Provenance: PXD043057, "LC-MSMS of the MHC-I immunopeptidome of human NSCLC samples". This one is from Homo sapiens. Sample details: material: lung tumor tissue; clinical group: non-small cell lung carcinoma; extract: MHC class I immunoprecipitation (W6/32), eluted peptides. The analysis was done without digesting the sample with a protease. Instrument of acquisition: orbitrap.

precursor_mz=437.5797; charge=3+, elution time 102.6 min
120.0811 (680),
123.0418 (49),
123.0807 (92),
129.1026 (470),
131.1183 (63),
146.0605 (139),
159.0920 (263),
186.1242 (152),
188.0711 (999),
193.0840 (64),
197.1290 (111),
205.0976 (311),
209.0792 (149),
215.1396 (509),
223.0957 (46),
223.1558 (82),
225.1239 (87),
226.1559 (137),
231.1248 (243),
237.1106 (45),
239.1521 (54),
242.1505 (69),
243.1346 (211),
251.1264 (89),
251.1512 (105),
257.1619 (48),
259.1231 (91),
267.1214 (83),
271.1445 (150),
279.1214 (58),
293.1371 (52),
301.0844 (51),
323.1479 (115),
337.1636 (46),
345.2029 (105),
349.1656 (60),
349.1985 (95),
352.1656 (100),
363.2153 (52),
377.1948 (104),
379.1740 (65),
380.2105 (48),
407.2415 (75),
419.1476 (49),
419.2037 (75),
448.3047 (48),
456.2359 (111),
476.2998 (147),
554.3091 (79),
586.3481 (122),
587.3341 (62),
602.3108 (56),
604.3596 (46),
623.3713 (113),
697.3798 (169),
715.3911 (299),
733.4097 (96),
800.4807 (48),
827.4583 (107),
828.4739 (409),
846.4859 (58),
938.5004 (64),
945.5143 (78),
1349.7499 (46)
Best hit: IEIQPKHIFW, confident
PTMs: none
Molecular formula: C65H95N15O14
Calculated monoisotopic mass: 1309.7183 Da
Intensity explained: 35%
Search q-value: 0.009
From protein: Coatomer subunit beta' (COPB2, P35606)
Protein positions: 461-470
Taxon: Homo sapiens
Precursor neutral mass: 1309.717 Da
Order not shown by the fragments: I1-E2, I3-Q4, P5-K6
Annotation:
205.0976	y1
352.1656	y2
602.3108	y4
827.4583	y6
243.1346	b2
846.4859	b7
225.1239	b2-18
828.4739	b7-18
215.1396	a2
363.2153	PKH internal
476.2998	PKHI internal
623.3713	PKHIF internal
120.0811	F immonium
159.0920	W immonium